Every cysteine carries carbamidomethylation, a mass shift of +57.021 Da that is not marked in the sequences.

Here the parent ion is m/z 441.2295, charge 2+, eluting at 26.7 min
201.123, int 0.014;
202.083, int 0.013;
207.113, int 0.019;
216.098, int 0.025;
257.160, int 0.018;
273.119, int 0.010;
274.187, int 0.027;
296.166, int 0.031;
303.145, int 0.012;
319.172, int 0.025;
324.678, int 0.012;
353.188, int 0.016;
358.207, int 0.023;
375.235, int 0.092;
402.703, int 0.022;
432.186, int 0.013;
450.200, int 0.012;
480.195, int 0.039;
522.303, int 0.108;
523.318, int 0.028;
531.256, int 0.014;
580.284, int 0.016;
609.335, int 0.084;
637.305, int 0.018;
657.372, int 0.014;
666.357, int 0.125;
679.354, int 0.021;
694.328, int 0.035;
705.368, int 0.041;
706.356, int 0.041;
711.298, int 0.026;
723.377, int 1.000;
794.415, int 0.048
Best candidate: SQGSVTFR
Assignment confidence: 95%
Monoisotopic mass: 880.4403 Da; Precursor error: +4.7 ppm; Intensity explained: 22%; Bond coverage: 4 of 7; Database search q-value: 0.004; Observed mass: 880.444 Da
Annotated peaks:
y4	522.30
y5	609.34
y6	666.36
y7	794.42
b2	216.10
b3	273.12
y5-H2O^2+	296.17
y6-H2O^2+	324.68
Likely co-fragmented peptide: HGGGGGGFGGGGFGSR (3+), giving y3 319.17, b7 480.20, y6 580.28, y7 637.31, y8 694.33

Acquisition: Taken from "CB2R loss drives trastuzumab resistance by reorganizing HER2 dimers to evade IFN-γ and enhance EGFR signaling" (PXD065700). Material from Homo sapiens was analysed. Cell lysis in GST buffer, co-immunoprecipitation (G-Sepharose or anti-HA beads), SDS-PAGE, in-gel trypsin digestion; nano Easy-nLC 1000 C18, 102-min gradient, Q Exactive DDA top 15; Mascot/Proteome Discoverer search. The sample: strain: HEK293T; material: cells; genotype: HER2 and HA-CB2R overexpression. Enzyme used for proteolysis: trypsin. The instrument was Q Exactive, and the fragmentation method was HCD.